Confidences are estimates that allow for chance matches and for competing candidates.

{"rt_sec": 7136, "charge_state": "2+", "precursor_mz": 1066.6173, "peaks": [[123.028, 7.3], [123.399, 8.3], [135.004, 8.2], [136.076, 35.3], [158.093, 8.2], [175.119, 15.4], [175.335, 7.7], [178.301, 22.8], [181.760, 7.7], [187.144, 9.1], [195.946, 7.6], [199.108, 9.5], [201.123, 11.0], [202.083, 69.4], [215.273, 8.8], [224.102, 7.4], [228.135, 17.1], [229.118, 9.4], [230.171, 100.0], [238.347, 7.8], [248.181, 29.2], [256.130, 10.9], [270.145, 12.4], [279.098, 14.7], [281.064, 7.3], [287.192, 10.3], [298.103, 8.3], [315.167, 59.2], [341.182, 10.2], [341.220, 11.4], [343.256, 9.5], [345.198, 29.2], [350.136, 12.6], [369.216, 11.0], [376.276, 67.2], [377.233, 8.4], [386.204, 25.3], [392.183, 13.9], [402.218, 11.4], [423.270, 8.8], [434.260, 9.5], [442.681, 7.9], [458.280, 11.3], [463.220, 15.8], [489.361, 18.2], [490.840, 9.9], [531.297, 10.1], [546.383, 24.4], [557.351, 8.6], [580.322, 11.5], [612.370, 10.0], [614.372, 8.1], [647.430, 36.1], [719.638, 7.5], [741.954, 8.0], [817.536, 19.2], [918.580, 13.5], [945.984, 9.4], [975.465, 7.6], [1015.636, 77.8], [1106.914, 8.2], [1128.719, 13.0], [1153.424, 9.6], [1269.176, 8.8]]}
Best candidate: SNLAYDIVQLPTGLTGIK[TMT6plex] - 99%
Theoretical neutral mass: 2131.2092 Da
Intensity explained: 63%
Bond coverage: 11 of 17
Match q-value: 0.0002
Protein match: Heat shock 70 kDa protein 4 (Hspa4, Q61316)
Observed mass: 2131.220 Da
Residues whose order the peaks leave open: S1-N2, Y5-Q9, G13-L14
Ion assignments: {"immonium Y": 136.076, "internal PT": 199.108, "internal DI-CO": 201.123, "b2": 202.083, "internal NL": 228.135, "internal DI": 229.118, "whole tag": 230.171, "internal PTG": 256.130, "internal YD": 279.098, "b3": 315.167, "internal IVQ": 341.220, "internal AYD": 350.136, "internal LPTG": 369.216, "y1": 376.276, "b4": 386.204, "internal YDI": 392.183, "internal LAYD": 463.220, "y2": 489.361, "y3": 546.383, "y4": 647.430, "y6": 817.536, "y7": 918.580, "y8": 1015.636, "y9": 1128.719}

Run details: Organism(s): Mus musculus. Sample conditions: material: spinal cord, Triton X-100 insoluble fraction; extract: 0.5% Triton X-100 insoluble fraction. The protease used was trypsin. Instrument | Orbitrap Fusion Lumos.